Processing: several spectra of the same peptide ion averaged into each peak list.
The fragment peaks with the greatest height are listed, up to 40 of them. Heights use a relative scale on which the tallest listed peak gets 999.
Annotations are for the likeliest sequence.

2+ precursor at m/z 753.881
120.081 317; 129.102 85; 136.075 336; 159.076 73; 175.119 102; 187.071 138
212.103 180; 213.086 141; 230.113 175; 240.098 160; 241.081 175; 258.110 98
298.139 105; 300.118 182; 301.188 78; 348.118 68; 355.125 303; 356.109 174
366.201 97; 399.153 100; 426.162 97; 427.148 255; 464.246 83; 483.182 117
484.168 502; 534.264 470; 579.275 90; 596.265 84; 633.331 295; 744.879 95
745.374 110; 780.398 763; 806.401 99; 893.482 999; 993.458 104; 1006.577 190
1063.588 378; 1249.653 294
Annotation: y1 (175.119); y5 (534.264); y6 (633.331); y7 (780.398); y8 (893.482); y9 (1006.577); y10 (1063.588); y12 (1249.653); b2 (258.110); b2-H2O (240.098); b2-NH3 (241.081); b3-H2O (355.125); b3-NH3 (356.109); b4-H2O (426.162); b4-NH3 (427.148); b5-H2O (483.182); b5-NH3 (484.168); b6-H2O (596.265); a2 (230.113); precursor-H2O++ (744.879); precursor-NH3++ (745.374); DA-CO internal (159.076); DA internal (187.071); imm(F) (120.081)
Top hit: QEDAGIIFVGSTNR (confidence 0.99)
Modified residues: none
Intensity explained: 78%
Bonds covered: 8 of 13
Protein: Protein-glutamine gamma-glutamyltransferase E (TGM3, Q08188)
Order not fixed by the main ion series: Q1-E2, D3-A4, G10-N13

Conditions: Biological source: Homo sapiens. Frag. method: HCD.